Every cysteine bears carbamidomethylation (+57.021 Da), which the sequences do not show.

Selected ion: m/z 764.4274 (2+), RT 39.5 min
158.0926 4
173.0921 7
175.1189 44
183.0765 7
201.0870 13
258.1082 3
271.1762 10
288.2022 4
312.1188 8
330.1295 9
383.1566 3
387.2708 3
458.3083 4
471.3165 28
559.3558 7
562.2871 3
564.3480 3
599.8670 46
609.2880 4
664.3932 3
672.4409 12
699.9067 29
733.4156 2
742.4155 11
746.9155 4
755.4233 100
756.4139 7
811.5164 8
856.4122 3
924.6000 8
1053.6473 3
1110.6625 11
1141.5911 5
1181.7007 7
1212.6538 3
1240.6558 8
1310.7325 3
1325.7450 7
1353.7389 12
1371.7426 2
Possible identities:
* EAEAGELRLTAVLR (confidence 0.99)
Modified residues: none
Precursor error: -0.9 ppm
Intensity explained: 93%
Backbone bonds with an ion: 11 of 13
Residues the ladder does not order: G5-E6, L7-R8
Peak identities: 158.0926 y1-NH3 | 173.0921 a2 | 175.1189 y1 | 183.0765 b2-H2O | 201.0870 b2 | 258.1082 internal EAG | 271.1762 y2-NH3 | 288.2022 y2 | 312.1188 b3-H2O | 330.1295 b3 | 383.1566 b4-H2O | 387.2708 y3 | 458.3083 y4 | 471.3165 y8++ | 559.3558 y5 | 562.2871 b11-H2O++ | 564.3480 y10++ | 599.8670 y11++ | 664.3932 y12++ | 672.4409 y6 | 699.9067 y13++ | 755.4233 precursor-H2O++ | 811.5164 y7-NH3 | 856.4122 b8 | 924.6000 y8-NH3 | 1053.6473 y9-NH3 | 1110.6625 y10-NH3 | 1141.5911 b11 | 1181.7007 y11-NH3 | 1212.6538 a12 | 1240.6558 b12 | 1310.7325 y12-NH3 | 1325.7450 a13 | 1353.7389 b13

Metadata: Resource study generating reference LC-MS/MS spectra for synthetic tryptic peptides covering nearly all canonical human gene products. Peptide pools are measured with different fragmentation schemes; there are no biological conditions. Conditions of this sample: run type: standard. Fragment ions were generated by HCD. Sample: chemically synthesised peptides.